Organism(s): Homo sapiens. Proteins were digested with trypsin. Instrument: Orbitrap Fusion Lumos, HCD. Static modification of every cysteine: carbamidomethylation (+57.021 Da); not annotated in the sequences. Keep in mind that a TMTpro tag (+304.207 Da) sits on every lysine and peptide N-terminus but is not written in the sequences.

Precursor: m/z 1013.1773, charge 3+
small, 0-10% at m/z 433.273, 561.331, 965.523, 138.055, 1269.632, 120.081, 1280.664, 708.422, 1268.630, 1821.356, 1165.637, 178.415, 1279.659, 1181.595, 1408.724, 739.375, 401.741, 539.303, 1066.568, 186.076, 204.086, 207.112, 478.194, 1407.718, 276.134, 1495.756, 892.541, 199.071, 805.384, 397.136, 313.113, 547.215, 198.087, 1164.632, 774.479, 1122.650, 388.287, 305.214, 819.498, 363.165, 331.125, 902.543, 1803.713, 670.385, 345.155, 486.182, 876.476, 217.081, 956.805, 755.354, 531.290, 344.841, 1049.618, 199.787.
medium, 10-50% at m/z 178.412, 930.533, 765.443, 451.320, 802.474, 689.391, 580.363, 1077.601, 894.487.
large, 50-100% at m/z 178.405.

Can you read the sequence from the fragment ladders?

With m/z 1013.1773 and charge 3+, the precursor has a neutral mass of 3036.510 Da.

y ions: C-terminus first, starting mass water plus a proton (19.018):
y1 451.320: +432.302 = K(+304.21)
y2 580.363: +129.043 = E
y3 708.422: +128.059 = Q
y4 765.443: +57.021 = G
y5 894.487: +129.044 = E
y6 965.523: +71.036 = A
y7 1066.568: +101.045 = T
y8 1181.595: +115.027 = D
y9 1268.630: +87.035 = S
Mass difference, last y ion to MH+: 1768.89 = an open gap

The b series goes from the N-terminus, and its starting value is a proton (1.007):
b1 433.273: +432.266 = Q with the terminal +304.21
b2 561.331: +128.058 = Q
b3 689.391: +128.060 = Q
b4 802.474: +113.083 = L/I
b5 930.533: +128.059 = Q
b6 1077.601: +147.068 = F
b7 1164.632: +87.031 = S
b8 1279.659: +115.027 = D
b9 1407.718: +128.059 = Q

b 1407.718 plus y 1268.630 differs from the neutral mass plus two protons by 362.18 = an open gap

Reading, N- to C-terminus: QQQLQFSDQ[gap 362.18]SDTAEGQEK (unresolved stretches are given as masses). L is written for L/I.

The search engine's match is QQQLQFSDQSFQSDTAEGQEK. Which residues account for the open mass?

362.18: SFQ, 362.159 by calculation
Its calculated mass is 3036.492 Da, and the precursor gives 3036.510.

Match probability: 99%
Peak assignments: b5 930.53 | y4 765.44 | y1 451.32 | b4 802.47 | b3 689.39 | y2 580.36 | b6 1077.60 | y5 894.49 | b1 433.27 | b2 561.33 | y6 965.52 | y9 13C 1269.63 | imm F 120.08 | b8 13C 1280.66 | y3 708.42 | y9 1268.63 | b8 1279.66 | y8 1181.60 | b9 13C 1408.72 | y7 1066.57 | internal QFSD 478.19 | b9 1407.72 | internal QF 276.13 | internal DT-18 199.07 | internal SDQ-18 313.11 | b7 1164.63 | a4 774.48 | tag ion 305.21 | internal QFS 363.17 | internal SDQ 331.13 | a5 902.54 | internal QFS-18 345.16 | y5-18 876.48 | internal DT 217.08